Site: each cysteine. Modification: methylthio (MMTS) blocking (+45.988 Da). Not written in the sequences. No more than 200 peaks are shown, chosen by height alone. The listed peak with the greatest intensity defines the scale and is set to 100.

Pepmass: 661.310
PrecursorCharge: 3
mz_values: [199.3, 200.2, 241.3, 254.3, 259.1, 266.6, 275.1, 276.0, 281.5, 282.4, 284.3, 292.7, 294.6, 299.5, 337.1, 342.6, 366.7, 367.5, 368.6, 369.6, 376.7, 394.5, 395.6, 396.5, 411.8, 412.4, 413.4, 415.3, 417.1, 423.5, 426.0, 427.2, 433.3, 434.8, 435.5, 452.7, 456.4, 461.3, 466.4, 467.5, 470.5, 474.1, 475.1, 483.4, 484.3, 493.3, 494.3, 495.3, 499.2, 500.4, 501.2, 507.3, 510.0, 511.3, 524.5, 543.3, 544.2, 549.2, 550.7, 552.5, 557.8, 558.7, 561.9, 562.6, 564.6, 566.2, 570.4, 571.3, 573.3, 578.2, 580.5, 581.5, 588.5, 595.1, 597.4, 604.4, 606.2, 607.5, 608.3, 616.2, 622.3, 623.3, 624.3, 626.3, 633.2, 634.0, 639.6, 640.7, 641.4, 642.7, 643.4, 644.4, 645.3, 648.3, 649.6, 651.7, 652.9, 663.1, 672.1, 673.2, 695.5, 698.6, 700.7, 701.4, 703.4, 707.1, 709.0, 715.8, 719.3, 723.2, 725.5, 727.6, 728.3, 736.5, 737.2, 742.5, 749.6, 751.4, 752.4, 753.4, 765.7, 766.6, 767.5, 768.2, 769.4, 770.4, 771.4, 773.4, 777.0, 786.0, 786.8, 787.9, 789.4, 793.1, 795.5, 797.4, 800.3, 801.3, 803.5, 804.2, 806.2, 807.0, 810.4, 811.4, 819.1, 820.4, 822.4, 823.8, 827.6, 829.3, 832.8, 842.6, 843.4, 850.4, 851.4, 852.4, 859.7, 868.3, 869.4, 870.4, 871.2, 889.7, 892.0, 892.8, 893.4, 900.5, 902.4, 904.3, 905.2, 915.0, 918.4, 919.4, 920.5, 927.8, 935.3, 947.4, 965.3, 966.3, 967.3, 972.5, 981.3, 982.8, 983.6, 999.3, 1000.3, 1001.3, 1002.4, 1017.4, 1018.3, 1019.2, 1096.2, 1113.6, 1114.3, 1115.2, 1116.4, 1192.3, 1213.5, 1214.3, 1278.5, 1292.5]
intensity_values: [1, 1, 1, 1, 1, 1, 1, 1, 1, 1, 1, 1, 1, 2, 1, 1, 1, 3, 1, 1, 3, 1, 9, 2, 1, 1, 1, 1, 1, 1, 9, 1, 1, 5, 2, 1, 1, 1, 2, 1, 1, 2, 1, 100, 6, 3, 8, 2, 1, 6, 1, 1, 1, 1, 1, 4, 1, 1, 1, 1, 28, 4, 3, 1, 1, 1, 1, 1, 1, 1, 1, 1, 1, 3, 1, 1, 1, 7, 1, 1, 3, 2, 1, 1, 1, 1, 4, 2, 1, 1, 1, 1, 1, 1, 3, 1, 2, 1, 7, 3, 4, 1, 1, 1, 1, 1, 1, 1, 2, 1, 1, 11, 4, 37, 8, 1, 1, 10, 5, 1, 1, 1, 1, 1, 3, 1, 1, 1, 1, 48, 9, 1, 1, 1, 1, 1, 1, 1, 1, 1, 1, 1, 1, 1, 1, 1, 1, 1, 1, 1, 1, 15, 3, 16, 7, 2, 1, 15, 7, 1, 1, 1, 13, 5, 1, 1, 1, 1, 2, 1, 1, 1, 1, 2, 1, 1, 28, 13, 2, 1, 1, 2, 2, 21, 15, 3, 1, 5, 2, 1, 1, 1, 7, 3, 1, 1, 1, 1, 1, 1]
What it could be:
#1 QAVIVEEVCPPVESYHH (very high)
PTMs: only the fixed ones; Calculated monoisotopic mass: 1980.9074 Da; Matched intensity: 57%; Bonds covered: 7 of 16; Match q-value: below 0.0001; Stretches of unproven order: Q1-A2, E6-V8, P10-V12, E13-H17
Labelled peaks: y_5 = 672.1, y_8 = 965.3, y_8(2+) = 483.4, y_9 = 1114.3, y_12(2+) = 736.5, y_13(2+) = 786.0, y_14(2+) = 842.6, y_15(2+) = 892.0, b_9 = 1017.4, y_8-H2O(2+) = 474.1, b_7-H2O = 751.4, b_9-H2O = 999.3, b_10(2+) or y_9(2+) = 557.8, b_8 or y_7 = 868.3, y_5 13C = 673.2, b_7-H2O 13C = 752.4, y_8 13C = 966.3, b_9-H2O 13C = 1000.3, b_9 13C = 1018.3, y_9 13C = 1115.2

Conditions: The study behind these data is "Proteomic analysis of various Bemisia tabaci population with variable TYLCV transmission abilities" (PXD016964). The sample was prepared from Bemisia tabaci. The digesting enzyme was trypsin. Mass spectrometer: LTQ Orbitrap Velos. Fragment masses are of low resolution, good to about 0.5 m/z.